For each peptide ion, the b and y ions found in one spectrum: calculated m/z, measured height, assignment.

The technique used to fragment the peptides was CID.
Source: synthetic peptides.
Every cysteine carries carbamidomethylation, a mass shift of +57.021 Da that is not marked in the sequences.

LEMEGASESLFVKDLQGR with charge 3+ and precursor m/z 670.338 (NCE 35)
883.941(100%) "y16++"
753.899(34%) "y14++"
818.420(26%) "y15++"
689.870(11%) "y12++"
243.134(10%) "b2+"
948.462(7%) "y17++"
725.388(6%) "y13++"
503.217(4%) "b4+"
646.354(3%) "y11++"
581.833(2%) "y10++"
374.174(2%) "b3+"
631.276(2%) "b6+"
481.775(2%) "y8++"
588.310(1%) "y5+"
473.283(1%) "y4+"
538.317(1%) "y9++"
711.353(1%) "b13++"
768.866(1%) "b14++"
358.706(1%) "y6++"
716.405(1%) "y6+"
560.238(1%) "b5+"
408.240(1%) "y7++"
360.199(1%) "y3+"
718.308(1%) "b7+"
847.350(1%) "b8+"
889.438(1%) "b16++"
962.542(1%) "y8+"
815.473(1%) "y7+"
917.948(1%) "b17++"
934.382(1%) "b9+"
1194.535(1%) "b11+"
232.140(1%) "y2+"
1047.466(1%) "b10+"
1162.658(1%) "y10+"
1293.603(1%) "b12+"
237.145(1%) "y4++"
1075.626(1%) "y9+"
1291.700(1%) "y11+"
1421.698(1%) "b13+"

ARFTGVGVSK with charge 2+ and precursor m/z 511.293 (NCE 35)
788.441(100%) "b8+"
234.145(43%) "y2+"
875.473(41%) "b9+"
689.373(32%) "b7+"
632.352(30%) "b6+"
489.303(23%) "y5+"
794.441(18%) "y8+"
390.235(17%) "y4+"
438.240(11%) "b9++"
476.262(10%) "b4+"
546.325(7%) "y6+"
333.213(6%) "y3+"
647.372(6%) "y7+"
147.113(5%) "y1+"
228.146(4%) "b2+"
533.283(3%) "b5+"
394.724(3%) "b8++"
345.190(2%) "b7++"
375.214(2%) "b3+"
245.155(1%) "y5++"
267.145(1%) "b5++"
324.190(1%) "y7++"

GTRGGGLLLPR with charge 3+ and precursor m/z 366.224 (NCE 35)
385.256(100%) "y3+"
272.172(83%) "y2+"
498.340(49%) "y4+"
599.326(41%) "b7+"
249.674(33%) "y4++"
413.251(32%) "b9++"
356.709(26%) "b8++"
300.167(19%) "b7++"
712.410(16%) "b8+"
193.132(12%) "y3++"
334.726(5%) "y6++"
486.242(3%) "b6+"
306.216(3%) "y5++"
469.798(2%) "y9++"
315.178(2%) "b3+"
175.119(2%) "y1+"
429.220(2%) "b5+"
391.748(1%) "y8++"
136.589(1%) "y2++"
611.424(1%) "y5+"
825.494(1%) "b9+"
461.777(1%) "b10++"
372.199(1%) "b4+"
159.076(1%) "b2+"
668.445(1%) "y6+"
520.322(1%) "y10++"
158.092(1%) "b3++"
215.114(1%) "b5++"
725.467(1%) "y7+"
782.488(1%) "y8+"

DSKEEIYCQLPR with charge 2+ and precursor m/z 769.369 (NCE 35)
711.856(100%) "y11++"
836.408(97%) "y6+"
1078.535(52%) "y8+"
949.492(47%) "y7+"
1207.578(44%) "y9+"
673.345(41%) "y5+"
668.340(40%) "y10++"
702.330(21%) "b6+"
272.172(18%) "y2+"
1266.567(17%) "b10+"
460.204(11%) "b4+"
589.246(10%) "b5+"
865.394(10%) "b7+"
513.216(10%) "b8++"
513.314(10%) "y4+"
385.256(8%) "y3+"
1153.483(5%) "b9+"
1025.424(4%) "b8+"
331.161(3%) "b3+"
1363.620(1%) "b11+"
604.292(1%) "y9++"
1335.673(1%) "y10+"
682.314(1%) "b11++"
475.250(1%) "y7++"
577.245(1%) "b9++"
539.771(1%) "y8++"
633.787(1%) "b10++"
418.708(1%) "y6++"
433.201(1%) "b7++"

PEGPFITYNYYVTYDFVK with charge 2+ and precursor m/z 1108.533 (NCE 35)
1575.737(100%) "y12+"
1474.689(41%) "y11+"
1311.626(35%) "y10+"
1034.519(26%) "y8+"
772.388(23%) "y6+"
1197.583(21%) "y9+"
641.329(21%) "b6+"
1688.821(17%) "y13+"
1444.678(16%) "b12+"
995.485(16%) "y16++"
871.456(14%) "y7+"
1823.816(9%) "b15+"
905.440(9%) "b8+"
1182.547(7%) "b10+"
1989.963(7%) "y16+"
671.340(7%) "y5+"
528.245(7%) "b5+"
966.975(7%) "y15++"
508.277(6%) "y4+"
1345.610(6%) "b11+"
393.250(6%) "y3+"
742.377(5%) "b7+"
1019.483(5%) "b9+"
1932.942(4%) "y15+"
1545.726(4%) "b13+"
1835.889(3%) "y14+"
1060.007(3%) "y17++"
1708.789(2%) "b14+"
1970.885(1%) "b16+"
381.177(1%) "b4+"
918.448(1%) "y14++"
788.372(1%) "y12++"
599.295(1%) "y9++"
656.316(1%) "y10++"

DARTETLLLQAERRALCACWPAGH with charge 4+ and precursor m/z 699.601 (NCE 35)
671.354(100%) "b12++"
805.739(12%) "b20+++"
485.568(8%) "y12+++"
743.712(6%) "b19+++"
666.690(6%) "b17+++"
838.090(5%) "b21+++"
818.411(3%) "y21+++"
381.188(3%) "y4+"
1341.701(2%) "b12+"
213.098(2%) "y2+"
900.479(2%) "b8+"
670.337(2%) "y17+++"
827.888(1%) "y14++"
787.394(1%) "b7+"
784.728(1%) "y20+++"
798.335(1%) "y7+"
567.267(1%) "y5+"
1035.050(1%) "b18++"
690.369(1%) "b18+++"
749.405(1%) "b13++"
573.263(1%) "b5+"
1061.543(1%) "y18++"
727.298(1%) "y6+"
1142.487(1%) "y10+"
1013.563(1%) "b9+"
891.917(1%) "y15++"
708.031(1%) "y18+++"
284.135(1%) "y3+"
284.137(1%) "y5++"
632.642(1%) "y16+++"
674.310(1%) "b6+"
551.973(1%) "b14+++"
948.459(1%) "y16++"
343.172(1%) "b3+"
958.366(1%) "y8+"
1005.001(1%) "y17++"
450.743(1%) "b8++"
606.833(1%) "b11++"
613.346(1%) "b16+++"
1141.621(1%) "b10+"
575.652(1%) "b15+++"
571.314(1%) "b10++"
479.687(1%) "y8++"
394.201(1%) "b7++"
1071.450(1%) "y9+"
870.444(1%) "y22+++"
1208.105(1%) "b20++"
444.220(1%) "b4+"
792.370(1%) "y13++"
1115.065(1%) "b19++"
594.947(1%) "y15+++"
1212.658(1%) "b11+"
364.153(1%) "y6++"
827.455(1%) "b14++"
919.516(1%) "b16++"
894.123(1%) "y23+++"
399.671(1%) "y7++"
536.229(1%) "y9++"
999.531(1%) "b17++"
528.582(1%) "y13+++"
1256.631(1%) "b21++"
1298.588(1%) "y11+"
337.659(1%) "b6++"
433.534(1%) "y11+++"
1176.589(1%) "y20++"
1724.940(1%) "b15+"
287.135(1%) "b5++"
1340.682(1%) "y23++"
1583.732(1%) "y13+"

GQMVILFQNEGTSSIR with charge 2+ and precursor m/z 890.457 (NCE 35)
1138.549(100%) "y10+"
1251.633(73%) "y11+"
991.480(69%) "y9+"
863.422(65%) "y8+"
620.336(42%) "y6+"
789.433(42%) "b7+"
1364.717(38%) "y12+"
642.364(34%) "b6+"
1160.577(25%) "b10+"
462.267(24%) "y4+"
529.280(23%) "b5+"
917.491(21%) "b8+"
749.379(19%) "y7+"
563.315(14%) "y5+"
1318.646(14%) "b12+"
375.235(12%) "y3+"
1405.678(11%) "b13+"
416.196(10%) "b4+"
1031.534(10%) "b9+"
797.917(10%) "y14++"
1217.598(9%) "b11+"
317.128(7%) "b3+"
1605.794(6%) "b15+"
1463.785(6%) "y13+"
288.203(5%) "y2+"
732.396(4%) "y13++"
1492.710(4%) "b14+"
682.862(3%) "y12++"
626.320(3%) "y11++"
1594.826(2%) "y14+"
569.778(2%) "y10++"
432.215(1%) "y8++"
496.244(1%) "y9++"

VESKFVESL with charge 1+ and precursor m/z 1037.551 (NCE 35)
819.425(100%) "b7+"
690.382(83%) "b6+"
809.440(72%) "y7+"
906.457(70%) "b8+"
591.314(61%) "b5+"
444.245(19%) "b4+"
722.408(15%) "y6+"
594.313(5%) "y5+"
938.483(3%) "y8+"
316.150(2%) "b3+"
447.245(1%) "y4+"
348.177(1%) "y3+"

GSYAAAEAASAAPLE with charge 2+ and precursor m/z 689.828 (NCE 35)
1021.458(100%) "b12+"
729.378(86%) "y8+"
358.197(76%) "y3+"
650.278(60%) "b7+"
587.304(53%) "y6+"
429.234(52%) "y4+"
792.352(51%) "b9+"
950.421(45%) "b11+"
858.420(33%) "y9+"
658.341(29%) "y7+"
929.457(19%) "y10+"
521.235(16%) "b6+"
721.315(14%) "b8+"
879.384(13%) "b10+"
1231.595(13%) "b14+"
450.198(9%) "b5+"
500.271(7%) "y5+"
1000.495(7%) "y11+"
1071.532(5%) "y12+"
379.161(4%) "b4+"
261.145(4%) "y2+"
1118.511(2%) "b13+"
308.124(2%) "b3+"
1321.627(1%) "y14+"

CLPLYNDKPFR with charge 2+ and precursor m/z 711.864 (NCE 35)
575.306(100%) "y9++"
1149.605(36%) "y9+"
547.335(18%) "y4+"
939.468(9%) "y7+"
419.240(8%) "y3+"
776.405(8%) "y6+"
876.392(6%) "b7+"
647.322(5%) "b5+"
470.238(4%) "y7++"
274.122(4%) "b2+"
662.362(4%) "y5+"
631.848(3%) "y10++"
371.175(2%) "b3+"
1052.552(2%) "y8+"
484.259(2%) "b4+"
1004.487(1%) "b8+"
1248.608(1%) "b10+"
526.780(1%) "y8++"
761.365(1%) "b6+"
551.273(1%) "b9++"
502.747(1%) "b8++"
322.187(1%) "y2+"
1262.689(1%) "y10+"
1101.540(1%) "b9+"

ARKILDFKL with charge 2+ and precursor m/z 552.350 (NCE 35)
486.803(100%) "b8++"
697.436(64%) "b6+"
407.265(30%) "y3+"
844.504(19%) "b7+"
582.409(5%) "b5+"
422.756(5%) "b7++"
469.325(5%) "b4+"
522.292(4%) "y4+"
260.197(4%) "y2+"
972.599(2%) "b8+"
516.832(2%) "y8++"
356.240(1%) "b3+"
876.555(1%) "y7+"
635.376(1%) "y5+"
228.146(1%) "b2+"
748.460(1%) "y6+"
349.221(1%) "b6++"
235.166(1%) "b4++"
318.192(1%) "y5++"
1032.656(1%) "y8+"

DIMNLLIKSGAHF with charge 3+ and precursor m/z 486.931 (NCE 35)
615.837(100%) "y11++"
229.118(17%) "b2+"
550.317(10%) "y10++"
166.086(3%) "y1+"
518.236(3%) "y5+"
380.211(3%) "y7++"
436.753(3%) "y8++"
323.669(2%) "y6++"
647.353(2%) "b12++"
474.202(2%) "b4+"
431.204(2%) "y4+"
646.331(2%) "y6+"
374.182(2%) "y3+"
360.159(1%) "b3+"
514.794(1%) "b9++"
813.454(1%) "b7+"
672.379(1%) "y12++"
700.370(1%) "b6+"
587.286(1%) "b5+"
759.415(1%) "y7+"
493.295(1%) "y9++"
303.145(1%) "y2+"
872.499(1%) "y8+"
543.305(1%) "b10++"
216.106(1%) "y4++"
985.583(1%) "y9+"

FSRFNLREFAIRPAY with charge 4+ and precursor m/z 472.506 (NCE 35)
569.314(100%) "b14+++"
634.830(38%) "b10++"
619.356(30%) "y5+"
506.272(24%) "y4+"
391.209(16%) "b3+"
350.854(10%) "b8+++"
551.639(9%) "y13+++"
182.081(9%) "y1+"
561.806(5%) "y9++"
461.251(4%) "b11+++"
461.256(4%) "b7++"
618.348(4%) "y10++"
691.372(3%) "b11++"
399.877(2%) "b9+++"
690.393(2%) "y6+"
253.118(2%) "y2+"
253.640(2%) "y4++"
675.370(1%) "y11++"
345.700(1%) "y6++"
748.904(1%) "y12++"
326.664(1%) "b5++"
235.108(1%) "b2+"
652.320(1%) "b5+"
499.605(1%) "y12+++"
538.277(1%) "b4+"
419.235(1%) "y7++"
374.873(1%) "y9+++"
837.462(1%) "y7+"
383.206(1%) "b6++"
269.642(1%) "b4++"
450.582(1%) "y11+++"
412.568(1%) "y10+++"
966.504(1%) "y8+"
769.423(1%) "b12++"
483.756(1%) "y8++"
765.404(1%) "b6+"
1050.548(1%) "b8+"
853.468(1%) "b14++"
870.471(1%) "y14++"

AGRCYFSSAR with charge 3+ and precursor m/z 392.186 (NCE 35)
420.220(100%) "y4+"
378.168(84%) "b6++"
421.684(27%) "b7++"
333.188(25%) "y3+"
567.289(13%) "y5+"
304.634(11%) "b5++"
608.261(9%) "b5+"
284.148(8%) "y5++"
365.680(6%) "y6++"
246.156(5%) "y2+"
210.614(5%) "y4++"
755.329(4%) "b6+"
445.198(3%) "b4+"
523.745(3%) "y8++"
552.256(3%) "y9++"
175.119(3%) "y1+"
465.200(2%) "b8++"
285.167(2%) "b3+"
129.066(2%) "b2+"
500.719(1%) "b9++"
223.102(1%) "b4++"
167.098(1%) "y3++"
730.352(1%) "y6+"
143.087(1%) "b3++"
842.361(1%) "b7+"